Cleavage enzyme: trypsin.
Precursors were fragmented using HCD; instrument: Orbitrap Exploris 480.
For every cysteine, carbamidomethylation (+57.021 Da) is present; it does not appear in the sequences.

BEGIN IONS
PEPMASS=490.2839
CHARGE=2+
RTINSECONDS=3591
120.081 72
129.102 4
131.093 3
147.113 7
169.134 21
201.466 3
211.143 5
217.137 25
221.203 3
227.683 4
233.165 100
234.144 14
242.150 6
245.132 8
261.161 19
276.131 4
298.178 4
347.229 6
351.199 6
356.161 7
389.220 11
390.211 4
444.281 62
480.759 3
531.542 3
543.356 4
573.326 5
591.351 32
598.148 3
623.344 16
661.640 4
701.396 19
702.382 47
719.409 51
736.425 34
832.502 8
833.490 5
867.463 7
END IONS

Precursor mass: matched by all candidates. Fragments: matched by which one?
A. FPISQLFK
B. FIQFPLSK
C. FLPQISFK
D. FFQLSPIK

B. Compare the matched b and y ions: 3 for A, 9 for B, 4 for C and 3 for D.

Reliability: 0.99
Fragment matches: 233.165 (a2) | 120.081 (F immonium) | 444.281 (y4) | 719.409 (y6) | 702.382 (y6-NH3) | 591.351 (y5) | 701.396 (y6-H2O) | 261.161 (b2) | 234.144 (y2) | 389.220 (b3) | 832.502 (y7) | 147.113 (y1) | 242.150 (internal-IQ) | 351.199 (y6-H2O^2) | 347.229 (y3) | 211.143 (internal-PL) | 298.178 (internal-PLS) | 129.102 (y1-H2O)